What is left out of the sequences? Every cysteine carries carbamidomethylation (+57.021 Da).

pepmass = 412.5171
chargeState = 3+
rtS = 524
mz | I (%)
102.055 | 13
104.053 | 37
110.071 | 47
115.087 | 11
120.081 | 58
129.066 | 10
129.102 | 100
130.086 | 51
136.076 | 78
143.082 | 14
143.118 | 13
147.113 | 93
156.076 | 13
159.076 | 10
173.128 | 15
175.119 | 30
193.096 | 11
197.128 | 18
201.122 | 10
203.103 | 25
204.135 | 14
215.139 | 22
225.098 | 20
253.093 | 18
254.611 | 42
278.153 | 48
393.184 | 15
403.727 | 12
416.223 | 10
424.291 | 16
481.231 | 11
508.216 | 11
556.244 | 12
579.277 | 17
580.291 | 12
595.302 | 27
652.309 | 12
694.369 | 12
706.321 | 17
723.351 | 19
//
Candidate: PSHADATYDMK [near certain]
Modifications: none | Elemental formula: C52H78N14O19S | Theoretical neutral mass: 1234.5288 Da | Intensity explained: 54% | Order not fixed by the main ion series: P1-A4, A6-T7, Y8-D9
Peak labels: 147.11: y1 +K; 278.15: y2 +M; 556.24: y4 +YD; 393.18: b4; 508.22: b5 +D; 254.61: b5^2+; 129.10: y1-H2O; 130.09: y1-NH3; 225.10: int. SH; 104.05: Imm-M; 110.07: Imm-H; 136.08: Imm-Y

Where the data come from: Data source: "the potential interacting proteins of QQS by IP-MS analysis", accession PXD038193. The sample material stems from Arabidopsis thaliana. Sample details: material: anthers; time: flower stage 12-15; genotype: QQS overexpression (35S:QQS-GFP); extract: anti-GFP immunoprecipitation. The protease used was trypsin. The spectra come from LTQ, and fragmentation was by HCD.